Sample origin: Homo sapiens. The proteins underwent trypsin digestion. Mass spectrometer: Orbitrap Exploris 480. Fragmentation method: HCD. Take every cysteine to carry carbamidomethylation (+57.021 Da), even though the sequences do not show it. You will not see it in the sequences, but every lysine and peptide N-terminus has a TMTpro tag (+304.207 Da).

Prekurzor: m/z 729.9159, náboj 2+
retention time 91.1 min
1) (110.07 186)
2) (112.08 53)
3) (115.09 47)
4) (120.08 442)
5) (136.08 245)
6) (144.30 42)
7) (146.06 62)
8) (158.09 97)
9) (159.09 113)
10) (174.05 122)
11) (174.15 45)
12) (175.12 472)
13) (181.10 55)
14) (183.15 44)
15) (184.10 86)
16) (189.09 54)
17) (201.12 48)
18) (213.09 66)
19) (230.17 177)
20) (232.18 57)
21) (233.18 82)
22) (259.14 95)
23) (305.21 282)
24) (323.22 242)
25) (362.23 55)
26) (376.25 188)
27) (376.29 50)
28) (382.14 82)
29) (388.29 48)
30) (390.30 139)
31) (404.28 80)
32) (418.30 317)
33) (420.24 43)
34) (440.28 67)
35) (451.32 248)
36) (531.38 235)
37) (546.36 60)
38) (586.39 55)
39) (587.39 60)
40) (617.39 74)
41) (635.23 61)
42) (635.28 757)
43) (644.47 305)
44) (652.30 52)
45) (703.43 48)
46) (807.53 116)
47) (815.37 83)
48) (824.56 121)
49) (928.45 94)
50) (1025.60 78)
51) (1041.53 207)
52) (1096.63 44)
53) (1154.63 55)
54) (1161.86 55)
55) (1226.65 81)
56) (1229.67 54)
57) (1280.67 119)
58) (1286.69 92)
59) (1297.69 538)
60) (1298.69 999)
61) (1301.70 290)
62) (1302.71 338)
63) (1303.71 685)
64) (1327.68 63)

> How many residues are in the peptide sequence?
A total of 9 residues.

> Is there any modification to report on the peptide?
Yes, it bears dioxidation on W5.

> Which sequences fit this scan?
LLIYW(diox)ASTR (prob. 90%)

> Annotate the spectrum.
  136.08 imm. Y
  158.09 y1-NH3
  159.09 imm. W
  175.12 y1
  259.14 y2-NH3
  305.21 cleaved tag
  390.30 a1
  418.30 b1
  531.38 b2
  635.28 y5-NH3
  644.47 b3
  652.30 y5
  807.53 b4
  815.37 y6
  928.45 y7
  1025.60 b5
  1041.53 y8
  1096.63 b6

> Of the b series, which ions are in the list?
b1, b2, b3, b4, b5 and b6.

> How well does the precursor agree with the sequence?
The theoretical m/z is 729.9174, which gives an error of -2.1 ppm.

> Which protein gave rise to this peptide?
Immunoglobulin kappa variable 4-1 (IGKV4-1, P06312), residues 72 to 80.